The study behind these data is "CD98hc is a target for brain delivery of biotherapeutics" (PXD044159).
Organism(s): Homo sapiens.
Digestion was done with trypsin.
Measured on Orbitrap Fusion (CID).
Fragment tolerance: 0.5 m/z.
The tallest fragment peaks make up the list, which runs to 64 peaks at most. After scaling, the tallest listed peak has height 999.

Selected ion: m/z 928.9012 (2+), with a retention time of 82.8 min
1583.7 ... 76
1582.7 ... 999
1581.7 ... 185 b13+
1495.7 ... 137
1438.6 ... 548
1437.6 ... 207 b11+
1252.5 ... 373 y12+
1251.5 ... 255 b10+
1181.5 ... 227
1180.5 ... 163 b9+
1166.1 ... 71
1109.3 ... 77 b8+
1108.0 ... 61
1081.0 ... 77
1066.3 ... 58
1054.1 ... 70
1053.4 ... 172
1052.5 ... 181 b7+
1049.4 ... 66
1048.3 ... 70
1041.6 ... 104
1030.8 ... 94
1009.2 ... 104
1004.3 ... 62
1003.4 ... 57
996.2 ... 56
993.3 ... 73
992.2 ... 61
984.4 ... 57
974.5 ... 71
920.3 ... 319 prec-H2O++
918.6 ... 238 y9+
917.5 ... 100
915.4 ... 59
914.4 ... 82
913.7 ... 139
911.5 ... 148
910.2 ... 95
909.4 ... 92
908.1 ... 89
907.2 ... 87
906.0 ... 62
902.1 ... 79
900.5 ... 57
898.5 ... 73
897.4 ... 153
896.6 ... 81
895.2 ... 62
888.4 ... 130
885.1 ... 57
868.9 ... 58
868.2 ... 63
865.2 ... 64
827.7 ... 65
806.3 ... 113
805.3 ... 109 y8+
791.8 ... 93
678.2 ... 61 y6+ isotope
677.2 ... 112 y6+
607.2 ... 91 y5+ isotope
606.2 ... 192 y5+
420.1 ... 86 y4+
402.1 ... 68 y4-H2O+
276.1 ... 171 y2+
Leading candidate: [TMT6plex]-SQC[Carbamidomethyl]C[Carbamidomethyl]SSLGAAWGSPC[Carbamidomethyl] (prob. 99%)
Modified residues: a TMT 6/10/11-plex tag on the N-terminus, carbamidomethylation on C3, carbamidomethylation on C4 and carbamidomethylation on C15 | Elemental formula: C72[13C]4H118N21[15N]O26S3 | Monoisotopic mass: 1855.7854 Da | Matched intensity: 35% | Cleavages seen: 8 of 14 | Taxon: Homo sapiens | Observed mass: 1855.788 Da